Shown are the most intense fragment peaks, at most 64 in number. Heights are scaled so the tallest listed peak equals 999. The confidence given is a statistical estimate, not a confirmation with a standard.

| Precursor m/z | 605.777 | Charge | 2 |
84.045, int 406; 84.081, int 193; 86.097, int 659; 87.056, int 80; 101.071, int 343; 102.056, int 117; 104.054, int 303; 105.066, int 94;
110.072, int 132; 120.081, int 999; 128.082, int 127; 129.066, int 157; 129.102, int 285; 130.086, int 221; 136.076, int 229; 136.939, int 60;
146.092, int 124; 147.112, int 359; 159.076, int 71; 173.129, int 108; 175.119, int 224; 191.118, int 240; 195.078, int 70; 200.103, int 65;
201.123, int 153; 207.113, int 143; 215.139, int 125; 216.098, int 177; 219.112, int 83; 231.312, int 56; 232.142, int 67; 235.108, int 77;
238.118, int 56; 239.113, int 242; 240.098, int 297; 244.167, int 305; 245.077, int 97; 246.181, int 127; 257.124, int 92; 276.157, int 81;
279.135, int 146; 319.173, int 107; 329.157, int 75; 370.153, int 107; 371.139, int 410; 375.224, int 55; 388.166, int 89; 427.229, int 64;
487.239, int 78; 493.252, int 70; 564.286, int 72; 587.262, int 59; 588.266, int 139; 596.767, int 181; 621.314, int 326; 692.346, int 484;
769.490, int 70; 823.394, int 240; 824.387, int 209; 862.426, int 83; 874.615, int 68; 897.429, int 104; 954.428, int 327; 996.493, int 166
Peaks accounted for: [(175.119, "y1 +R"), (232.142, "y2 +G"), (493.252, "y4 +FN"), (564.286, "y5 +A"), (621.314, "y6 +G"), (692.346, "y7 +A"), (823.394, "y8 +M"), (954.428, "y9 +M"), (257.124, "b2 +QQ"), (388.166, "b3 +M"), (329.157, "y3-NH3"), (239.113, "b2-H2O"), (240.098, "b2-NH3"), (370.153, "b3-H2O"), (371.139, "b3-NH3"), (101.071, "a1"), (596.767, "precursor-H2O++"), (129.066, "internal AG"), (191.118, "internal AF-CO"), (200.103, "internal AGA"), (219.112, "internal AF"), (84.045, "imm(Q-NH3)"), (87.056, "imm(N)"), (104.054, "imm(M)"), (120.081, "imm(F)")]
Interpretation: QQMMAGAFNGR (0.99)
Molecular formula: C49H79N17O15S2; Monoisotopic mass: 1209.5383 Da; Intensity explained: 52%; Bond coverage: 8 of 10; Precursor neutral mass: 1209.539 Da

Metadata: The sample was digested using trypsin. Fragmentation used: HCD.